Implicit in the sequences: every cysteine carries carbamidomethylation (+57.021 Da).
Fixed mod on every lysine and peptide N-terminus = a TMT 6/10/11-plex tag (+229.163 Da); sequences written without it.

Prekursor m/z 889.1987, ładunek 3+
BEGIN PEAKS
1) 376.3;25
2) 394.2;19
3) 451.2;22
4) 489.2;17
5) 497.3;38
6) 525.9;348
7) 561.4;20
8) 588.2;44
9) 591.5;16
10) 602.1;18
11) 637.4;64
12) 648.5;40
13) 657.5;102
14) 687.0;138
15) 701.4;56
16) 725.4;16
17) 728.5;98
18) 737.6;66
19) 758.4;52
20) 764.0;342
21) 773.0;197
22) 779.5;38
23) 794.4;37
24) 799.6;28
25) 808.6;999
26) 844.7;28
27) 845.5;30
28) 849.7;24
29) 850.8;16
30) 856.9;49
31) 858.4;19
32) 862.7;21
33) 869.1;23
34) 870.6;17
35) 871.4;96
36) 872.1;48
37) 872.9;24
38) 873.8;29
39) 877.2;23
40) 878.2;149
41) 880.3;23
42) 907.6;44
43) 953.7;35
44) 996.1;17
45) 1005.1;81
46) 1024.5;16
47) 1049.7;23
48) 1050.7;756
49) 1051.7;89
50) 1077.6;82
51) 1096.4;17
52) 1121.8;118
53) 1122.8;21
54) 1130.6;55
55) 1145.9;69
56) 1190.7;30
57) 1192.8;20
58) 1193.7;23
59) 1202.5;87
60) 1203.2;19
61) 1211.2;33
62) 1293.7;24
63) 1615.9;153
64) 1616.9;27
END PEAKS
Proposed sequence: SLHSAGPPLLAVTAAPPAQPLAK
Assignment confidence: 98%
Molecular formula: C117[13C]8H207N29[15N]2O32
Monoisotopic mass: 2664.5733 Da
Neutral mass: 2664.574 Da
Annotated peaks:
BEGIN PEAKS
1) 376.3;25 "y1"
2) 394.2;19 "?"
3) 451.2;22 "?"
4) 489.2;17 "?"
5) 497.3;38 "?"
6) 525.9;348 "y8++"
7) 561.4;20 "y9++"
8) 588.2;44 "?"
9) 591.5;16 "?"
10) 602.1;18 "?"
11) 637.4;64 "?"
12) 648.5;40 "?"
13) 657.5;102 "y4"
14) 687.0;138 "b12++"
15) 701.4;56 "?"
16) 725.4;16 "b5"
17) 728.5;98 "b13-H2O++"
18) 737.6;66 "b13++"
19) 758.4;52 "?"
20) 764.0;342 "b14-H2O++"
21) 773.0;197 "b14++"
22) 779.5;38 "?"
23) 794.4;37 "?"
24) 799.6;28 "b15-H2O++"
25) 808.6;999 "b15++"
26) 844.7;28 "?"
27) 845.5;30 "y15++"
28) 849.7;24 "?"
29) 850.8;16 "?"
30) 856.9;49 "b16++"
31) 858.4;19 "?"
32) 862.7;21 "?"
33) 869.1;23 "?"
34) 870.6;17 "?"
35) 871.4;96 "?"
36) 872.1;48 "?"
37) 872.9;24 "?"
38) 873.8;29 "?"
39) 877.2;23 "?"
40) 878.2;149 "?"
41) 880.3;23 "?"
42) 907.6;44 "?"
43) 953.7;35 "y7"
44) 996.1;17 "?"
45) 1005.1;81 "b19++"
46) 1024.5;16 "?"
47) 1049.7;23 "?"
48) 1050.7;756 "y8"
49) 1051.7;89 "y8 isotope"
50) 1077.6;82 "?"
51) 1096.4;17 "?"
52) 1121.8;118 "y9"
53) 1122.8;21 "y9 isotope"
54) 1130.6;55 "?"
55) 1145.9;69 "b22++"
56) 1190.7;30 "?"
57) 1192.8;20 "y10"
58) 1193.7;23 "?"
59) 1202.5;87 "b10"
60) 1203.2;19 "?"
61) 1211.2;33 "?"
62) 1293.7;24 "y11"
63) 1615.9;153 "b15"
64) 1616.9;27 "b15 isotope"
END PEAKS

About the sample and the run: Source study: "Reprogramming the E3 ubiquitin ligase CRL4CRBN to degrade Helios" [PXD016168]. Organism of origin: Homo sapiens. Sample conditions: run type: fraction series; strain: Jurkat; material: cells; health: T-cell acute lymphoblastic leukemia cell line; time: 4 hours; tmt channels: vehicle (DMSO) x3, ALV1 1 µM, ALV2 1 µM; fraction: 9. Digestion: trypsin. Instrument used: Orbitrap Fusion Lumos. Fragmentation used: CID. Expect fragment mass errors of up to 0.5 m/z.